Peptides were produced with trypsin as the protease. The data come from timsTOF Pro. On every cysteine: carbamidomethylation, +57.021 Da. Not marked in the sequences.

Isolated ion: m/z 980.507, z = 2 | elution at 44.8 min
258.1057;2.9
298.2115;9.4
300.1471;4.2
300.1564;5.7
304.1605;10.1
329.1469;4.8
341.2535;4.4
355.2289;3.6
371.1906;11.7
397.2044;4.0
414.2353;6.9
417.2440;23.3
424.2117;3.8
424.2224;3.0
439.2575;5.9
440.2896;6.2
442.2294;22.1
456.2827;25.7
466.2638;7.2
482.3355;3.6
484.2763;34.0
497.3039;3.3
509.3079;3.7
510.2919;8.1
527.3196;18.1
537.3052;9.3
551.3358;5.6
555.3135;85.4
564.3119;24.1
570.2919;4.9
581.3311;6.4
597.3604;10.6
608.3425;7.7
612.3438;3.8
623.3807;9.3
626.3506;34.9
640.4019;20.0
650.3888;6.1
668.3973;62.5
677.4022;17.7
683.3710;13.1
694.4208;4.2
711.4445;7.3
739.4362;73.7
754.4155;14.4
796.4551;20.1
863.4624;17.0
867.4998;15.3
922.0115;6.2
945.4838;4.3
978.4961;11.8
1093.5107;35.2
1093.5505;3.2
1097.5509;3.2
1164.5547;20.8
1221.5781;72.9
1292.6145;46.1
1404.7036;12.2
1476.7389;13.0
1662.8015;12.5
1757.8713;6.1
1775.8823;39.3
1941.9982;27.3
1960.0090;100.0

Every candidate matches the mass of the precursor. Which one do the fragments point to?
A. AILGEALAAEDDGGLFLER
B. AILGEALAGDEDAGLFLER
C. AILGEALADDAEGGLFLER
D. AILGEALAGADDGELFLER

Choose D, AILGEALAGADDGELFLER. Series b and y, matched ions: 15 for A, 17 for B, 15 for C and 22 for D.

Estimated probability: 0.99
Ions assigned: 1960.0090 parent; 555.3135 b6; 739.4362 b8; 1221.5781 y11; 668.3973 b7; 1292.6145 y12; 1775.8823 y17; 1093.5107 y9; 484.2763 b5; 456.2827 a5; 564.3119 y4; 417.2440 y3; 1164.5547 y10; 796.4551 b9; 640.4019 a7; 527.3196 a6; 677.4022 y5; 863.4624 y7; 867.4998 b10; 1476.7389 y14; 1662.8015 y16; 978.4961 y8; 371.1906 LGEA internal; 304.1605 y2; 298.2115 b3; 537.3052 b6-H2O; 711.4445 a8; 466.2638 b5-H2O; 650.3888 b7-H2O; 1757.8713 y17-H2O; 300.1564 LGE internal; 355.2289 b4; 1097.5509 b12